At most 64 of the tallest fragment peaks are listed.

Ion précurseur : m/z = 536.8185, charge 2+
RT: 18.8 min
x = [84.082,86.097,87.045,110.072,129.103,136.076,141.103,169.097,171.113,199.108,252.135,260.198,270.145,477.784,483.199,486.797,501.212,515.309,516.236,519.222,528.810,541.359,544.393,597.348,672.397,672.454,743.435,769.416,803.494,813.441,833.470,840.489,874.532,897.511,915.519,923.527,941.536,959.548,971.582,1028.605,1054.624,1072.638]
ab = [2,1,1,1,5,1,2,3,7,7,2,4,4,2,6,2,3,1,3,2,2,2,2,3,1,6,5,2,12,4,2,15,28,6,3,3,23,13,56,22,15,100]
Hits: {"TPAMQRKKL": "secure, 99%"}
Molecular formula: C46H85N15O12S; Theoretical neutral mass: 1071.6223 Da; Share of listed intensity explained: 71%; Bonds covered: 7 of 8; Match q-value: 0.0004; Measured neutral mass: 1071.622 Da
Identified fragments: 260.198 = y2; 544.393 = y4; 672.454 = y5; 803.494 = y6; 874.532 = y7; 971.582 = y8; 199.108 = b2; 270.145 = b3; 813.441 = b7; 941.536 = b8; 477.784 = y8-NH3(2+); 252.135 = b3-H2O; 923.527 = b8-H2O; 171.113 = a2; 1072.638 = precursor; 141.103 = int. PA-CO; 169.097 = int. PA; 541.359 = int. QRKK; 84.082 = Imm-K-NH3; 86.097 = Imm-L/I

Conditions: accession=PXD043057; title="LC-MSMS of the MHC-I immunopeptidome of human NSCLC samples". Sample from Homo sapiens. The sample: material: lung tumor tissue; clinical group: non-small cell lung carcinoma; extract: MHC class I immunoprecipitation (W6/32), eluted peptides. The peptides went into the measurement without being digested by a protease. The instrument was orbitrap.